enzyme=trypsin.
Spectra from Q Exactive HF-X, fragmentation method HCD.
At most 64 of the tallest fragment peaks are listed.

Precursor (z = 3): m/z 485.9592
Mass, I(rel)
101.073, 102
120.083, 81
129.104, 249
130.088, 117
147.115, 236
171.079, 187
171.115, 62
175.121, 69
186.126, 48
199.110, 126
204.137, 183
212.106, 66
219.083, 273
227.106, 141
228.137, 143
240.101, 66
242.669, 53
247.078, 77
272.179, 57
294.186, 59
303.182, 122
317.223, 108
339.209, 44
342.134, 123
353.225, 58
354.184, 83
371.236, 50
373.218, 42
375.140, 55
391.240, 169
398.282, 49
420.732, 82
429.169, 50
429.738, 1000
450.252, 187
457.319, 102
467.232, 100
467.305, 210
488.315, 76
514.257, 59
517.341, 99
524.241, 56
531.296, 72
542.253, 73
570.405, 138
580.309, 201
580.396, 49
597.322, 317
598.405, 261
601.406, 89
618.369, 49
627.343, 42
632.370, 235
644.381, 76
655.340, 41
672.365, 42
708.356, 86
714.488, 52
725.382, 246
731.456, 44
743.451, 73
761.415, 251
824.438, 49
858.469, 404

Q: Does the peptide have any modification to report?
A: No modifications to list.

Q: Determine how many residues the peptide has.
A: The peptide has 14 residues.

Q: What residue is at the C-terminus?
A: Lysine, written K.

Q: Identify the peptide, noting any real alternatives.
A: KVGLSIPEDSLLGK (99%)

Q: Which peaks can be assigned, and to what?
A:
y1-18 129.104
y1-17 130.088
y1 147.115
y2-18 186.126
y2 204.137
y3 317.223
internal PED 342.134
internal GLSI 371.236
b4 398.282
y8-18(2+) 420.732
internal PEDS 429.169
y8(2+) 429.738
b5-18 467.305
y5 517.341
internal PEDSL 542.253
a6 570.405
b6-18 580.396
b6 598.405
y6 632.370
internal PEDSLL 655.340
y7 761.415
y8 858.469
Likely also present: DMQFFGAR, charge 2, m/z 486.23; its peaks: y1 175.121, b2 247.078, y3 303.182, b3 375.140, y4 450.252, y5 597.322, y6 725.382